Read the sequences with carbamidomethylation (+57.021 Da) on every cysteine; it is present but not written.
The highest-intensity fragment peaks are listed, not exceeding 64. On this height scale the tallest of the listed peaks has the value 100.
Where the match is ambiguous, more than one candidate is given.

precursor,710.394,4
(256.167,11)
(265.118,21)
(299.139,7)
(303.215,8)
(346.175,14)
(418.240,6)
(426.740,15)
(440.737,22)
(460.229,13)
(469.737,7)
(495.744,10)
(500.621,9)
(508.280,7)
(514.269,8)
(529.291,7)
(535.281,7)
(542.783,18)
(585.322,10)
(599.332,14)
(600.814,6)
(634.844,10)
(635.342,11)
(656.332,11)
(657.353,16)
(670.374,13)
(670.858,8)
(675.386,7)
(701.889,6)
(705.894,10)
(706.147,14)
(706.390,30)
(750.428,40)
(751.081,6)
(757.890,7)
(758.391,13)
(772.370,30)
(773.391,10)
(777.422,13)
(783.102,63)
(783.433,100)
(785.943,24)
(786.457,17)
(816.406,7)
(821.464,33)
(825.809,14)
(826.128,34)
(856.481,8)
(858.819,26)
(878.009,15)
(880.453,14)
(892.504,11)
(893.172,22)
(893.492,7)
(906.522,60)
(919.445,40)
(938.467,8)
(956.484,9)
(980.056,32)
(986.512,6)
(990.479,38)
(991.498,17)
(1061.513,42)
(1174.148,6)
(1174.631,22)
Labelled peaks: 750.428 (y12^2), 500.621 (y12^3), 785.943 (y13^2 +A), 821.464 (y14^2 +A), 878.009 (y15^2 +L), 906.522 (y16^2 +G), 980.056 (y17^2 +F), 1174.148 (y21^2), 783.102 (y21^3), 825.809 (y22^3 +K), 858.819 (y23^3 +V), 892.504 (y24^3 +T), 265.118 (b2 +YT), 880.453 (b8), 440.737 (b8^2), 514.269 (b9^2 +F), 542.783 (b10^2 +G), 599.332 (b11^2 +L), 634.844 (b12^2 +A), 670.374 (b13^2 +A), 777.422 (y13-NH3^2), 346.175 (b3-H2O), 705.894 (parent-H2O^4), 706.147 (parent-NH3^4), 256.167 (internal-LAA), 635.342 (b12^2 isotope), 783.433 (y21^3 isotope)
Peptide candidates:
- YTVKPGPHFGLAAPLYLHFTSPIRR (prob. 0.90)
Chemical formula: C136H204N36O31 | Monoisotopic mass: 2837.5493 Da | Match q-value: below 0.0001 | Order not shown by the fragments: P5-H8, P14-R25

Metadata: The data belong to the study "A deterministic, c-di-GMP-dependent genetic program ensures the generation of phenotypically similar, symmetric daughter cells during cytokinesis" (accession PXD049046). The sample was sourced from Myxococcus xanthus. Digestion protease: trypsin. Acquisition details: instrument Orbitrap Exploris 480, fragmentation HCD.